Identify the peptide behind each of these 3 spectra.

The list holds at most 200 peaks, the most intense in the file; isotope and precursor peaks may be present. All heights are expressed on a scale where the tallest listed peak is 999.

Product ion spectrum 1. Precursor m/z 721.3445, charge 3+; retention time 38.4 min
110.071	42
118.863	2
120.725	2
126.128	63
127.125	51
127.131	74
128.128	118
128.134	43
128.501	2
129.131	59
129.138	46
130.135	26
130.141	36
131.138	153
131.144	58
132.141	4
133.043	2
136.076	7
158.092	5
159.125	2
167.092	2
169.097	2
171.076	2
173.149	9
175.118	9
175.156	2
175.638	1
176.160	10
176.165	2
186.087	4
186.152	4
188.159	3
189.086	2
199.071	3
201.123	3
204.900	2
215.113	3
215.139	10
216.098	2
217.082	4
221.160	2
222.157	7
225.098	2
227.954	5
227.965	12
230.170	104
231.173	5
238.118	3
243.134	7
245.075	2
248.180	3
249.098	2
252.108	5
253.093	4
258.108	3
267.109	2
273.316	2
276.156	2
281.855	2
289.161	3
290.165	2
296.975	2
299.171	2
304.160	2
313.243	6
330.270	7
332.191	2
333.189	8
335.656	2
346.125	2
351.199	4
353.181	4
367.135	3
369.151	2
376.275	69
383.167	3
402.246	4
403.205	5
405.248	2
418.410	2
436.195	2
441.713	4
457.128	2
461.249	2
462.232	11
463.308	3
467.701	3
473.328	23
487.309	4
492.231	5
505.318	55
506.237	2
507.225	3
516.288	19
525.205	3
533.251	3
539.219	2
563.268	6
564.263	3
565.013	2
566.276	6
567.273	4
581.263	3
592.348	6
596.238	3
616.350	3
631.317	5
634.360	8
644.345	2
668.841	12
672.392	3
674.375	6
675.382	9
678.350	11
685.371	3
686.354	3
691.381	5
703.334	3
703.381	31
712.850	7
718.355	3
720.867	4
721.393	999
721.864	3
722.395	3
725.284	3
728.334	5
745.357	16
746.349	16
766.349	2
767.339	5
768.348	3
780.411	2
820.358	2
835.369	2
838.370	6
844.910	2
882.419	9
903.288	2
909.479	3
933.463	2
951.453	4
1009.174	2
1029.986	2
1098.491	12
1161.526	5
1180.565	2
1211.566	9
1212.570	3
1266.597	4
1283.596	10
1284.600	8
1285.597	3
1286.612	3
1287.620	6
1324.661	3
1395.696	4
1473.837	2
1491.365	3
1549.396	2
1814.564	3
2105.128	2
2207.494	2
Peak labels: 131.138 is tag reporter; 128.128 is tag reporter; 127.131 is tag reporter; 126.128 is tag reporter; 129.131 is tag reporter; 131.144 is tag reporter; 127.125 is tag reporter; 129.138 is tag reporter; 128.134 is tag reporter; 110.071 is H immonium; 130.141 is tag reporter; 130.135 is tag reporter; 516.288 is y5; 745.357 is y7; 1098.491 is y10; 215.139 is a2; 175.118 is y1; 1211.566 is y11; 882.419 is y8; 243.134 is b2; 838.370 is b8; 631.317 is y6; 403.205 is y4; 767.339 is b7; 728.334 is y7-NH3; 158.092 is y1-NH3; 1395.696 is y13; 951.453 is b9; 132.141 is tag reporter iso1; 441.713 is y8++; 1324.661 is y12; 1212.570 is y11 iso1; 768.348 is b7 iso1; 367.135 is DHN internal; 215.113 is y2-NH3; 299.171 is NAI internal; 820.358 is b8-H2O; 506.237 is y9++
Candidate: IEGTDHNAIISEHNDLGNGR (0.99)
Formula: C88H140N30O34 | Bonds covered: 12 of 19 | Order taken from the database: I1-E2, G3-N7, G17-G19

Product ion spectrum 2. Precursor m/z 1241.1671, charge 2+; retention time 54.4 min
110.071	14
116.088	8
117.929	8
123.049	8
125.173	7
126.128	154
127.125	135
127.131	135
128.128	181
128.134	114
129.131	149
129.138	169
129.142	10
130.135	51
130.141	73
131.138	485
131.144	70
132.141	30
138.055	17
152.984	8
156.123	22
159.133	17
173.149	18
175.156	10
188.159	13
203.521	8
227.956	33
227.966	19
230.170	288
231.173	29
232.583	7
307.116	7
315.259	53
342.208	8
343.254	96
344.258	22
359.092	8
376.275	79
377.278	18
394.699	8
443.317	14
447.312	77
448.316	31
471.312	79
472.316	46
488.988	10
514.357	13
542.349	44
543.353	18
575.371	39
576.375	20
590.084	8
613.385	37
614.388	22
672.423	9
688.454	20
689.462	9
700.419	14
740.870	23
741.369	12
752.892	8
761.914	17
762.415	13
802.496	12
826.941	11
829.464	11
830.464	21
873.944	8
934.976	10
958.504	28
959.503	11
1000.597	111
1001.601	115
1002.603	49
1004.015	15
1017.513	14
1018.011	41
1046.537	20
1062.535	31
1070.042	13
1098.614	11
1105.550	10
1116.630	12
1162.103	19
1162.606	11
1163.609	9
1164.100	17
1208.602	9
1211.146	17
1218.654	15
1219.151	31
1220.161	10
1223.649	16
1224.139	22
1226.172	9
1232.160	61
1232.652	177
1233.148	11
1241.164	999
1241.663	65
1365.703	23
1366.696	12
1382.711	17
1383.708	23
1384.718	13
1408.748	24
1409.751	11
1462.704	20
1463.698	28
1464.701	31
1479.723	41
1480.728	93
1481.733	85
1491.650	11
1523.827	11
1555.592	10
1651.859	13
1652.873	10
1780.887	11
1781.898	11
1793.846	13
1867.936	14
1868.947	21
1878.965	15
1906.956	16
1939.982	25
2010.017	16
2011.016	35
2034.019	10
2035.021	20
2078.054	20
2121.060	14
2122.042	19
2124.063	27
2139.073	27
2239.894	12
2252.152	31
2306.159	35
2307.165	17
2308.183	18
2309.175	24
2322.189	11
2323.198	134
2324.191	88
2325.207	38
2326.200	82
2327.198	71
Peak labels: 131.138 is tag reporter; 230.170 is cleaved tag; 128.128 is tag reporter; 129.138 is tag reporter; 126.128 is tag reporter; 129.131 is tag reporter; 127.131 is tag reporter; 127.125 is tag reporter; 1001.601 is y7 iso1; 128.134 is tag reporter; 1000.597 is y7; 343.254 is b1; 1480.728 is b11 iso1; 1481.733 is b11 iso2; 471.312 is b2; 376.275 is y1; 447.312 is y2; 130.141 is tag reporter; 131.144 is tag reporter; 315.259 is a1; 130.135 is tag reporter; 1002.603 is y7 iso2; 472.316 is b2 iso1; 542.349 is b3; 1479.723 is b11; 575.371 is y3; 613.385 is b4; 1464.701 is b11-NH3 iso2; 448.316 is y2 iso1; 132.141 is tag reporter iso1; 231.173 is cleaved tag iso1; 1463.698 is b11-NH3 iso1; 958.504 is b7; 614.388 is b4 iso1; 344.258 is b1 iso1; 830.464 is b6 iso1; 576.375 is y3 iso1; 1462.704 is b11-NH3; 688.454 is y4; 377.278 is y1 iso1; 543.353 is b3 iso1; 700.419 is b5; 443.317 is a2; 514.357 is a3; 802.496 is y5; 959.503 is b7 iso1; 829.464 is b6; 129.142 is tag reporter; 672.423 is a5; 1208.602 is b9; 689.462 is y4 iso1
Candidate: (+229.16)-LQAASEESYRDPTNLQAK(+229.16) as its M+2 isotope (0.99)
Formula: C101[13C]8H177N27[15N]2O36 | Bonds covered: 14 of 17 | Order taken from the database: S8-Y9, R10-D11, P12-T13

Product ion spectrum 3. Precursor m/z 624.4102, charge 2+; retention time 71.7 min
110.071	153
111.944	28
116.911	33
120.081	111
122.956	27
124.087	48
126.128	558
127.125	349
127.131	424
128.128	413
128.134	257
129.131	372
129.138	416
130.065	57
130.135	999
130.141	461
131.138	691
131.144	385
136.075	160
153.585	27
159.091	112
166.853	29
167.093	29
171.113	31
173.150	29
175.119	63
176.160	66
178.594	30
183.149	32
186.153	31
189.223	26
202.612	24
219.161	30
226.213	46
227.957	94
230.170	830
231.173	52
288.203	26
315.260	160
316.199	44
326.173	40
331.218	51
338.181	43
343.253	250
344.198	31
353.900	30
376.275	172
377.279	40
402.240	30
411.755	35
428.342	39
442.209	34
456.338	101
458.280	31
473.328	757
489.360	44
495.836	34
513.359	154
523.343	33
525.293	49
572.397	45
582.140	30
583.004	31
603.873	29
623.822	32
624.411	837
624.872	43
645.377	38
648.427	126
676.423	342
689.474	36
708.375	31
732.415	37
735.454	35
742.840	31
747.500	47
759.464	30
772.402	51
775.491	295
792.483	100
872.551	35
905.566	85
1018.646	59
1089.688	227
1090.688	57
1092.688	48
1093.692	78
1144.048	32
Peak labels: 130.135 is tag reporter; 624.411 is prec++; 230.170 is cleaved tag; 473.328 is y2; 131.138 is tag reporter; 126.128 is tag reporter; 130.141 is tag reporter; 127.131 is tag reporter; 129.138 is tag reporter; 128.128 is tag reporter; 131.144 is tag reporter; 129.131 is tag reporter; 127.125 is tag reporter; 676.423 is b4; 775.491 is b5; 128.134 is tag reporter; 343.253 is b1; 376.275 is y1; 136.075 is Y immonium; 315.260 is a1; 513.359 is b3; 648.427 is a4; 456.338 is b2; 792.483 is y5; 905.566 is y6; 231.173 is cleaved tag iso1; 747.500 is a5; 572.397 is y3; 377.279 is y1 iso1; 428.342 is a2; 872.551 is b6; 735.454 is y4; 171.113 is LG internal
Candidate: (+229.16)-LLGYVPK(+229.16) (0.99)
Formula: C55[13C]8H104N10[15N]2O13 | Bonds covered: 6 of 6 | Order taken from the database: none

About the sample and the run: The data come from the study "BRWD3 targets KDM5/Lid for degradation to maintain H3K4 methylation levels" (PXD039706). The sample was taken from Drosophila melanogaster. Sample conditions: material: embryos; time: 18-24 h after egg laying; extract: anti-HA immunoprecipitation; mixed conditions: BRWD3-HA IP and Oregon-R control IP, 3 replicates each. Proteins were subjected to digestion with trypsin. For these measurements the instrument was Orbitrap Fusion and fragmentation was done by HCD.